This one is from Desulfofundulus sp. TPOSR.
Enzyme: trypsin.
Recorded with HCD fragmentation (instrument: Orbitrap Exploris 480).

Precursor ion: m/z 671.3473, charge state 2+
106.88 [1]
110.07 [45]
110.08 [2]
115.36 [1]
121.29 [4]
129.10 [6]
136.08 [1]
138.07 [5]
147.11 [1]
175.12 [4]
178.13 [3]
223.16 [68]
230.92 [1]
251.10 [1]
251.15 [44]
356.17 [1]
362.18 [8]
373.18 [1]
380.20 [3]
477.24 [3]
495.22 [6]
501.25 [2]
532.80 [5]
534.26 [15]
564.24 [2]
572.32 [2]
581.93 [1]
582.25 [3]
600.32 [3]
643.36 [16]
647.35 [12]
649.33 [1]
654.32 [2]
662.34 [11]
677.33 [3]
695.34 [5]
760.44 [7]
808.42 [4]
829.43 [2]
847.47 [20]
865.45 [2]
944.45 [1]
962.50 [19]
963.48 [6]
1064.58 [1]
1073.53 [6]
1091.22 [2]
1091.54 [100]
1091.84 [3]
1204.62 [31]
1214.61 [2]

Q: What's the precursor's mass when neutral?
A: 1340.680 Da, the result of (m/z minus 1.00728) times 2.

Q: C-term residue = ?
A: R = arginine.

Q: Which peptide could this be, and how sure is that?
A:
1. HIEDSLIGSNTR: secure, 99%

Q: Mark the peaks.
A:
- 110.07: imm. H
- 175.12: y1
- 223.16: a2
- 251.15: b2
- 362.18: b3-H2O
- 373.18: y3-NH3
- 380.20: b3
- 477.24: y4
- 495.22: b4
- 534.26: y5
- 564.24: b5-H2O
- 582.25: b5
- 647.35: y6
- 662.34: parent-H2O(2+)
- 677.33: b6-H2O
- 695.34: b6
- 760.44: y7
- 808.42: b7
- 847.47: y8
- 865.45: b8
- 962.50: y9
- 1073.53: y10-H2O
- 1091.54: y10
- 1204.62: y11

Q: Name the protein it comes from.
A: Glucose-1-phosphate thymidylyltransferase (SAMN02745219_01293, A0A1M6EVI1, Desulfofundulus thermosubterraneus), residues 321 to 332.